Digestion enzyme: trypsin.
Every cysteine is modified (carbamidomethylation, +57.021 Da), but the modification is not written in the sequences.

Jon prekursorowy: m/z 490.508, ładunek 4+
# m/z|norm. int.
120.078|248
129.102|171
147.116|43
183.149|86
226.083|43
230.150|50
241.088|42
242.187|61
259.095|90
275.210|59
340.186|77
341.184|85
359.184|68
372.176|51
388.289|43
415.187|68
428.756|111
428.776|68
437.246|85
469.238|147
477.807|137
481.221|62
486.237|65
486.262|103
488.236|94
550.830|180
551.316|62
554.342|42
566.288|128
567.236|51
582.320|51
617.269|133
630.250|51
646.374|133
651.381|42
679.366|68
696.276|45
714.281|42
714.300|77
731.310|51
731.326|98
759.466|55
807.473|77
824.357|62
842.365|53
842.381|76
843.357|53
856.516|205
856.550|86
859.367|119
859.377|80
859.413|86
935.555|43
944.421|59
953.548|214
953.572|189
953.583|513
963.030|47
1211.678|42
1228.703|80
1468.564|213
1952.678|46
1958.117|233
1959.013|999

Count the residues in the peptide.
Length: 16 residues.

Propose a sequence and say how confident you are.
1) TKEEENQFPPIEEIKK, probability 0.99

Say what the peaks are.
120.08: imm F | 129.10: y1-18 | 230.15: b2 | 275.21: y2 | 340.19: internal PIE | 341.18: b3-18 | 372.18: internal IEE | 388.29: y3 | 428.76: y7^2 | 488.24: b4 | 550.83: y9^2 | 566.29: internal PPIEE | 617.27: b5 | 646.37: y5 | 679.37: internal PPIEEI | 714.30: b6-17 | 731.33: b6 | 759.47: y6 | 842.37: b7-17 | 856.52: y7 | 859.38: b7 | 935.56: y8-18 | 953.57: y8 | 1211.68: y10-17 | 1228.70: y10 | 1959.01: p

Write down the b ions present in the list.
b2, b4, b5, b6 and b7.

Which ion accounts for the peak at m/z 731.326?
The ion b6 gives the peak at m/z 731.326; it corresponds to the first 6 residues (TKEEEN), charge 1+.

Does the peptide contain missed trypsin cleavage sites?
2, C-terminal to K2 and K15.